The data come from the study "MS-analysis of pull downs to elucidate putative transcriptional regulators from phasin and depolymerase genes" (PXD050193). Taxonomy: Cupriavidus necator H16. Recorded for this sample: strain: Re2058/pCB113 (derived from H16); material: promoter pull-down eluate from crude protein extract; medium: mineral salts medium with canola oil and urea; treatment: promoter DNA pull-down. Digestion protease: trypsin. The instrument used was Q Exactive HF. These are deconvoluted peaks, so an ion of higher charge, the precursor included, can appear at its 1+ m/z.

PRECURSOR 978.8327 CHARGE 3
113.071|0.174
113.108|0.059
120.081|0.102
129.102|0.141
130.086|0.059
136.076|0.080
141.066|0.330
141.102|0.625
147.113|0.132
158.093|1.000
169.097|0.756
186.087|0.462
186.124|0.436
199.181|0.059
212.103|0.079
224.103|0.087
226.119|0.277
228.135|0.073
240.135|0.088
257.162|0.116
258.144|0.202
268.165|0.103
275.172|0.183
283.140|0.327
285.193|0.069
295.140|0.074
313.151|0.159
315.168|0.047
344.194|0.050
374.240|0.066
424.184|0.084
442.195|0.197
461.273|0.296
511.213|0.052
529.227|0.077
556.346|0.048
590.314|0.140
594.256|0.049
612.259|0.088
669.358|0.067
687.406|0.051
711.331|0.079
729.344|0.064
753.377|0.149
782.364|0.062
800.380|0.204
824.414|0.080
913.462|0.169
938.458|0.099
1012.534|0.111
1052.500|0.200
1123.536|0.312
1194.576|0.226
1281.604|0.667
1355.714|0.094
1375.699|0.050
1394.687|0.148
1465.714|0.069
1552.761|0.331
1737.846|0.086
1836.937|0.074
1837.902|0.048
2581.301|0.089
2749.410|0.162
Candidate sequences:
#1 NAPAGSESTVAIVK(cam)SAISAANNAYESVQK	65%
#2 NAPAGSE(cam)STVAIVKSAISAANNAYESVQK	5%
The doubt is over which residue is modified.
Neutral mass: 2933.476 Da
Peak labels for the first candidate:
y1-H2O	129.102
y1-NH3	130.086
immonium Y	136.076
internal AP-CO	141.102
y1	147.113
a2	158.093
internal AP	169.097
b2	186.087
internal PAG	226.119
internal VQ	228.135
internal APA	240.135
y2-H2O	257.162
y2-NH3	258.144
y2	275.172
b3	283.140
internal VK(cam)	285.193
internal PAGS	313.151
internal SVQ	315.168
internal K(cam)SA	344.194
y3	374.240
internal PAGSE	442.195
y4	461.273
internal PAGSES	529.227
y5	590.314
y6	753.377
y7	824.414
y8	938.458
y9	1052.500
y10	1123.536
y11	1194.576
y12	1281.604
y13	1394.687
y14	1465.714
y15	1552.761
y17	1836.937
y25	2581.301
y27	2749.410